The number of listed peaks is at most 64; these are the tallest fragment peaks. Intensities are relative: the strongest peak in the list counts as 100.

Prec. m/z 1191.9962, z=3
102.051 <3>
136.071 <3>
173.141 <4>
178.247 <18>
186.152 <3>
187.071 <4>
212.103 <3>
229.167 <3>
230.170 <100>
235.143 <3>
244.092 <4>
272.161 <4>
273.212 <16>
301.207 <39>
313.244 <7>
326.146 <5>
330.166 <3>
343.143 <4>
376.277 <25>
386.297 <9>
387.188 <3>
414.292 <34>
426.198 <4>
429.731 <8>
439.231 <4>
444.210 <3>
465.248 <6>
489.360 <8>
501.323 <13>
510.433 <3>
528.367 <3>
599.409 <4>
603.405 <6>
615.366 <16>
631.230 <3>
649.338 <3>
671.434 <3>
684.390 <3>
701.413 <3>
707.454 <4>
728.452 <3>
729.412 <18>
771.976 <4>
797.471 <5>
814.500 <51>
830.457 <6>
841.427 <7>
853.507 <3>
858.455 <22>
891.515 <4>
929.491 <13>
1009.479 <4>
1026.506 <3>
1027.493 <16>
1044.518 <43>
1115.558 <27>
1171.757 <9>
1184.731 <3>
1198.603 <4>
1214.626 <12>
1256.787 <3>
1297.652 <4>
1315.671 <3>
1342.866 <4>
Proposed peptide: (+229.16)-AISNNEADAVTLDGGLVYEAGLK(+229.16)PNNLK(+229.16)
Est. probability: 0.99
Alternatives: none found
Elemental formula: C149[13C]12H264N37[15N]3O50; Theoretical neutral mass: 3572.9659 Da; Matched intensity: 82%; Bonds covered: 17 of 27; From protein: Serotransferrin (TF, Q29443); Residues: 69-96; Protein's organism: Bos taurus; Measured neutral mass: 3572.967 Da; Order not shown by the fragments: L12-A20, G21-L22, P24-N25
Peak labels: internal AD (187.071), internal PN (212.103), intact tag (230.170), internal NE (244.092), internal AVT (272.161), a1+ (273.212), b1+ (301.207), internal PNN (326.146), internal TLD (330.166), y1+ (376.277), a2+ (386.297), internal DAVT (387.188), b2+ (414.292), internal PNNL (439.231), y2+ (489.360), b3+ (501.323), internal AGLK(+229.16) (599.409), y3+ (603.405), b4+ (615.366), y8++ (671.434), a5+ (701.413), b5+ (729.412), y5-NH3+ (797.471), y5+ (814.500), a6+ (830.457), b6-NH3+ (841.427), b6+ (858.455), b7+ (929.491), b8-H2O+ (1026.506), b8-NH3+ (1027.493), b8+ (1044.518), b9+ (1115.558), y6+ (1171.757), b10+ (1214.626), b11-H2O+ (1297.652), b11+ (1315.671)

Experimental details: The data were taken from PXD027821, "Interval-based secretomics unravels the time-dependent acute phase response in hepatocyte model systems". organism=Homo sapiens. The sample: material: secretome (cell culture supernatant). Protease for the digest: trypsin. The mass spectrometer used for acquisition was Q Exactive.